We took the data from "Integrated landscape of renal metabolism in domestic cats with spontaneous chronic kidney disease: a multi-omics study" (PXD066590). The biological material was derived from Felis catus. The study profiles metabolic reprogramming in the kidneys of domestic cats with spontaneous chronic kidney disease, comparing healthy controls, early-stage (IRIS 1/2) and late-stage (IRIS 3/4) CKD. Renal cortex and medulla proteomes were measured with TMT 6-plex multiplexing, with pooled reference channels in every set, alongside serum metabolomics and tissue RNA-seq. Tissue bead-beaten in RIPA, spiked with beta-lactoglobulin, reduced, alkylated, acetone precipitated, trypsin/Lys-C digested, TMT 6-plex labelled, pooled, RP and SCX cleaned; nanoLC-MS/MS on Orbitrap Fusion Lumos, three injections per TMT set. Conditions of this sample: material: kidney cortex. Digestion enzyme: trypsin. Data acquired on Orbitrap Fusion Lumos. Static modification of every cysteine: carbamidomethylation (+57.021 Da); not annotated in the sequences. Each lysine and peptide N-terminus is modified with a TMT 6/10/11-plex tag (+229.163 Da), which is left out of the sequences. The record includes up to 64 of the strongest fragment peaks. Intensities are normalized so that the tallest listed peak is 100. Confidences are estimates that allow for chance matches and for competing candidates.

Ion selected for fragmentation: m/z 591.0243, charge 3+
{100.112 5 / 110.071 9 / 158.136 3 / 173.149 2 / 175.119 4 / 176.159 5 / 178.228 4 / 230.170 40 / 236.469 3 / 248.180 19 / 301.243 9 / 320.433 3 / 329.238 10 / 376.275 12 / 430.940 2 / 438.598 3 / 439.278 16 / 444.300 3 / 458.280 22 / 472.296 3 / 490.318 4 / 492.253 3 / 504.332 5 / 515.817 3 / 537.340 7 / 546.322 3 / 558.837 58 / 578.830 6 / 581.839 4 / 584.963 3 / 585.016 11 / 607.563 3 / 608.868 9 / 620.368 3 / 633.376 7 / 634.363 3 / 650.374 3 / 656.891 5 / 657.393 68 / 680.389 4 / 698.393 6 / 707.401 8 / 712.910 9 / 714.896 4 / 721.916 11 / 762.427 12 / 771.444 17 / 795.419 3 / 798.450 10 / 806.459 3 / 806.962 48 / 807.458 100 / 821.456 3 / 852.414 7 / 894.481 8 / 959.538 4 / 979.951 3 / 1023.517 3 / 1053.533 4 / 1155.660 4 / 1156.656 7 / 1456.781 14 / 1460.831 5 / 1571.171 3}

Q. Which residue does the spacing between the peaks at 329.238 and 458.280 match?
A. Here the gap is 129.042, a match for glutamate (E) with its residue mass of 129.043.

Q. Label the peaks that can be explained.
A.
657.393 → y7²⁺
230.170 → whole tag
458.280 → b2
376.275 → y1
585.016 → prec-H2O³⁺
721.916 → y8²⁺
329.238 → b1
301.243 → a1
608.868 → y6²⁺
712.910 → y8-H2O²⁺
633.376 → y3
698.393 → b8²⁺
504.332 → y2
634.363 → b7²⁺
438.598 → y7³⁺

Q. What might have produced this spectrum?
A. VEPPKEEQK (secure, 99%)